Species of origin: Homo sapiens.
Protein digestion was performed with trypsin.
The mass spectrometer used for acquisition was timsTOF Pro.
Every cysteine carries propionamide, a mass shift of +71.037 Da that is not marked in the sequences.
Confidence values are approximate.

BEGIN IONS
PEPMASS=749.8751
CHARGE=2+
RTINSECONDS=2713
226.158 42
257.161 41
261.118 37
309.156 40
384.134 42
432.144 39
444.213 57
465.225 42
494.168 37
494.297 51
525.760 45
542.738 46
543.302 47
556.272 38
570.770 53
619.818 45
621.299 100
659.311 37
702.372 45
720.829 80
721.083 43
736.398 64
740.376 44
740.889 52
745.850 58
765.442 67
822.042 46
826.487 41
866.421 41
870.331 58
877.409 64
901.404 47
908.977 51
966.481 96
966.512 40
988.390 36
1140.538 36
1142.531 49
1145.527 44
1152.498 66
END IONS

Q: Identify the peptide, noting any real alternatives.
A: SGLTCTEQNFISK
Confidence: probable, 90%

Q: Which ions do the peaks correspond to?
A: y4 = 494.297 | y9(2+) = 570.770 | y10(2+) = 621.299 | y6 = 736.398 | y8 = 966.481 | y9 = 1140.538 | b10 = 1152.498

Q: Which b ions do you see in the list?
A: b10.

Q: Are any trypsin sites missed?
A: No missed sites.

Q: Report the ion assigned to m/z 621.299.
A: Ion y10(2+) is the peak at m/z 621.299: the last 10 residues (TCTEQNFISK), charge 2+.